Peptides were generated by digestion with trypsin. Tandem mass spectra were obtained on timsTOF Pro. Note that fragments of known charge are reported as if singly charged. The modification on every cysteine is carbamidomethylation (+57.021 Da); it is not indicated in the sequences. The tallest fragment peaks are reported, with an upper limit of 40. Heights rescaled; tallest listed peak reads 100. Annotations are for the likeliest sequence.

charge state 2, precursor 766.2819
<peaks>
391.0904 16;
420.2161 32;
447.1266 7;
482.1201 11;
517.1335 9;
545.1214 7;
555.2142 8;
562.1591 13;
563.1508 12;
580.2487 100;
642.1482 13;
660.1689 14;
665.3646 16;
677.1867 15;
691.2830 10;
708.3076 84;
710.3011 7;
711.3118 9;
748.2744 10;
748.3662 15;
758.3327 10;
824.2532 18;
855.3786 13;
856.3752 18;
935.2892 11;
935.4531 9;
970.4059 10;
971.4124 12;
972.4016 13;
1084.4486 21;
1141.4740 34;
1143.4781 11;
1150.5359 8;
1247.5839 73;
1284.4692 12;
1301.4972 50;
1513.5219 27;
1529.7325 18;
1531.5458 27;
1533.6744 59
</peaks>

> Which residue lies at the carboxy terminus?
Arginine [R].

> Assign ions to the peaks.
y(4)+ at 420.2161 | y(5)+ at 580.2487 | y(6)+ at 708.3076 | y(7)+ at 855.3786 | y(8)+ at 970.4059 | y(9)+ at 1084.4486 | y(10)+ at 1141.4740 | y(11)+ at 1301.4972 | b(3)+ at 391.0904 | b(5)+ at 562.1591 | b(6)+ at 677.1867 | b(7)+ at 824.2532 | y(6)-NH3+ at 691.2830 | y(11)-NH3+ at 1284.4692 | b(5)-NH3+ at 545.1214 | b(6)-NH3+ at 660.1689 | b(8)-NH3+ at 935.2892 | parent+ at 1531.5458 | DCGN internal at 447.1266 | y(8)+ iso1 at 971.4124

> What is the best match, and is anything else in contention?
DDCGNDFQCSTGR - 0.99

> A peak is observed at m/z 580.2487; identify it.
m/z 580.2487: y(5)+, the last 5 residues (CSTGR), charge 1+.

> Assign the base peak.
m/z 580.2487 is y(5)+: the last 5 residues (CSTGR), charge 1+.